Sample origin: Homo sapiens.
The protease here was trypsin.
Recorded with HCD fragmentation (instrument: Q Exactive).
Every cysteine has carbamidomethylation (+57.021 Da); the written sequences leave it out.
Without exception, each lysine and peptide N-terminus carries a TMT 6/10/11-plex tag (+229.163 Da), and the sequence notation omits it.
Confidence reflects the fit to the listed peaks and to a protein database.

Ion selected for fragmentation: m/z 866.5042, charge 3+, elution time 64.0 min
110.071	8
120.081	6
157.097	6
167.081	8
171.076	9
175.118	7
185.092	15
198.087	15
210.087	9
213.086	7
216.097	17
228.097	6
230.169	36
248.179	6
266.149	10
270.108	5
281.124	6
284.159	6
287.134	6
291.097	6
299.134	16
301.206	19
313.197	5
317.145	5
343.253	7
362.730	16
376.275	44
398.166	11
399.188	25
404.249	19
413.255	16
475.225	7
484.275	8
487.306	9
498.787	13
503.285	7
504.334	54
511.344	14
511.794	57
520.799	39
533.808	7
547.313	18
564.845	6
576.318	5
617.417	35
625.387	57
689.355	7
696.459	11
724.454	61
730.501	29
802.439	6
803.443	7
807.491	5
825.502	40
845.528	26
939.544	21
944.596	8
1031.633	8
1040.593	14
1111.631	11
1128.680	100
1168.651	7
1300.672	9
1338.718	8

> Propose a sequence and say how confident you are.
APLNVTNTAGTSLPSVDLLQK [very strong]

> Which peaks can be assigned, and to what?
157.097: internal PS-CO; 167.081: internal PS-H2O; 185.092: internal PS; 198.087: internal TN-H2O; 216.097: internal TN; 230.169: whole tag; 266.149: internal PSV-H2O; 284.159: internal PSV; 287.134: internal NTA; 299.134: internal TNT-H2O; 301.206: b(1); 317.145: internal TNT; 376.275: y(1); 399.188: internal PSVD; 487.306: y(2)-NH3; 504.334: y(2); 511.344: b(3); 564.845: y(8) 2+; 617.417: y(3); 625.387: b(4); 696.459: a(5); 724.454: b(5); 730.501: y(4); 807.491: b(6)-H2O; 825.502: b(6); 845.528: y(5); 939.544: b(7); 944.596: y(6); 1031.633: y(7); 1040.593: b(8); 1111.631: b(9); 1128.680: y(8); 1168.651: b(10); 1338.718: b(12)-H2O

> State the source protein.
mRNA-decapping enzyme 1A (DCP1A, Q9NPI6), residues 377 to 397.

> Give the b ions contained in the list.
b1, b3, b4, b5, b6, b7, b8, b9 and b10.

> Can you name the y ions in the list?
y1, y2, y3, y4, y5, y6, y7 and y8.